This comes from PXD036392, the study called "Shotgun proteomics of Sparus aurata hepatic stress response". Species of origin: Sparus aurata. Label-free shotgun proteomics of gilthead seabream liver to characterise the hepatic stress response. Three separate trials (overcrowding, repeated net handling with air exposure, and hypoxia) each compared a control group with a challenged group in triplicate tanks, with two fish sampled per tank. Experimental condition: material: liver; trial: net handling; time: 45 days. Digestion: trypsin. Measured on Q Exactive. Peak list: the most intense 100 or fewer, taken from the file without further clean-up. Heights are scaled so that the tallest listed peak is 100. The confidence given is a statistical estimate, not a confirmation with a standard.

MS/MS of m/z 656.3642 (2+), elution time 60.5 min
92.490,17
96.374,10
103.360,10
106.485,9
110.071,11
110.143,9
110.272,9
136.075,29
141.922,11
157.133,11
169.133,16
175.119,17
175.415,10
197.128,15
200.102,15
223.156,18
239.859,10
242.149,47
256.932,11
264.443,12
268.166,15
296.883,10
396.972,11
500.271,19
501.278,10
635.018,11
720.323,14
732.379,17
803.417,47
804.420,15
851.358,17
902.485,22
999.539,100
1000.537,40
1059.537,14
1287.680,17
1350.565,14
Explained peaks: 175.119 y(1)+ +R, 732.379 y(6)+, 803.417 y(7)+ +A, 902.485 y(8)+ +V, 999.539 y(9)+ +P, 500.271 y(9)++, 242.149 b(3)+ +GAI, 169.133 int. PV-CO, 197.128 int. PV, 200.102 int. QA, 268.166 int. APV, 804.420 y(7)+ iso1, 1000.537 y(9)+ iso1
Matches:
1. GAIAPVAC[Carbamidomethyl]VQAVR	almost certain, 99%
Mods: carbamidomethylation on C8
Monoisotopic mass: 1310.7129 Da
Cleavages seen: 6 of 12
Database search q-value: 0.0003
Organism: Sparus aurata